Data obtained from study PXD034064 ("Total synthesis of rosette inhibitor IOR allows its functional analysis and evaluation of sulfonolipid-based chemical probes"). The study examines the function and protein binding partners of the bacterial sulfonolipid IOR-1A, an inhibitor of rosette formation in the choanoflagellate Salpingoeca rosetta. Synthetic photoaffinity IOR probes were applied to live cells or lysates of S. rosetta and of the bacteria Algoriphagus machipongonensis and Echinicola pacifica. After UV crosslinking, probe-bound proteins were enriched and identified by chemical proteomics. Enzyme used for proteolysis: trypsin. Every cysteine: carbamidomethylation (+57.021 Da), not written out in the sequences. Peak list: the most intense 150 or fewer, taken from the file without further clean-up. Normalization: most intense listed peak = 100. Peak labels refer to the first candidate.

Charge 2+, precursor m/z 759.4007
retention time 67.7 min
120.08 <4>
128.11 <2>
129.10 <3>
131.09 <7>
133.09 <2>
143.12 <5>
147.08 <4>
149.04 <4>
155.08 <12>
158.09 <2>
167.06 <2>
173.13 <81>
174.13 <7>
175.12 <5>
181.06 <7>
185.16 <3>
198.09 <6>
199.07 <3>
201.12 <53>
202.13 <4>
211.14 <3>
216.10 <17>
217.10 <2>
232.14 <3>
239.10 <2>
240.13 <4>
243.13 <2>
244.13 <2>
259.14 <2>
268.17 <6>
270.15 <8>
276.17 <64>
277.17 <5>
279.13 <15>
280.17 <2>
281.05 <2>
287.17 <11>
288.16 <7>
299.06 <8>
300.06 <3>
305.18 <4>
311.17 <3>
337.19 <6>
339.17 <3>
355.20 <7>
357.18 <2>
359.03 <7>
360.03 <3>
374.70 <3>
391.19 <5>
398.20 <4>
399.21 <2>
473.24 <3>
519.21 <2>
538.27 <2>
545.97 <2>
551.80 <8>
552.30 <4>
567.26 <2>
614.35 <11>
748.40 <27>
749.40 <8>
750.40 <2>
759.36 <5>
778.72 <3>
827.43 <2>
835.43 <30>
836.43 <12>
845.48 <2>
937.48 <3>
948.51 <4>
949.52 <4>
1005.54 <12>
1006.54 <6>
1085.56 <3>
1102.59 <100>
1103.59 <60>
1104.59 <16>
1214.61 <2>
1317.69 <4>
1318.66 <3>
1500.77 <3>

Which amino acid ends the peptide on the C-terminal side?
Arginine (R).

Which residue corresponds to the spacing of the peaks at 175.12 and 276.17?
Observed 101.05, residue mass 101.05, matched to threonine (T).

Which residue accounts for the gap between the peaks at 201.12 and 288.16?
The spacing of 87.04 matches serine (S), whose residue mass is 87.03.

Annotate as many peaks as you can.
175.12 -> y1, 276.17 -> y2, 391.19 -> y3, 748.40 -> y6, 835.43 -> y7, 948.51 -> y8, 1005.54 -> y9, 1102.59 -> y10, 551.80 -> y10++, 1317.69 -> y12, 201.12 -> b2, 288.16 -> b3, 158.09 -> y1-NH3, 259.14 -> y2-NH3, 1085.56 -> y10-NH3, 270.15 -> b3-H2O, 398.20 -> b4-H2O, 173.13 -> a2, 155.08 -> internal PG, 198.09 -> internal SQ-H2O, 211.14 -> internal PL, 216.10 -> internal SQ, 268.17 -> internal PGI, 355.20 -> internal PGIS, 473.24 -> internal PLFD, 120.08 -> immonium F, 174.13 -> a2 M+1, 202.13 -> b2 M+1, 217.10 -> internal SQ M+1, 277.17 -> y2 M+1, 552.30 -> y10++ M+1, 749.40 -> y6 M+1, 750.40 -> y6 M+2, 836.43 -> y7 M+1, 949.52 -> y8 M+1, 1006.54 -> y9 M+1, 1103.59 -> y10 M+1, 1104.59 -> y10 M+2

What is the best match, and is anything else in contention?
{"SLSQPGISPLFDTR": 0.99}

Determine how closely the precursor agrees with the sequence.
m/z calculated: 759.4016. Resulting error: -1.1 ppm.

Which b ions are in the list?
b2 and b3.

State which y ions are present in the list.
y1, y2, y3, y6, y7, y8, y9, y10 and y12.

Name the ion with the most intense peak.
m/z 1102.59 represents y10, namely the last 10 residues (PGISPLFDTR), charge 1+.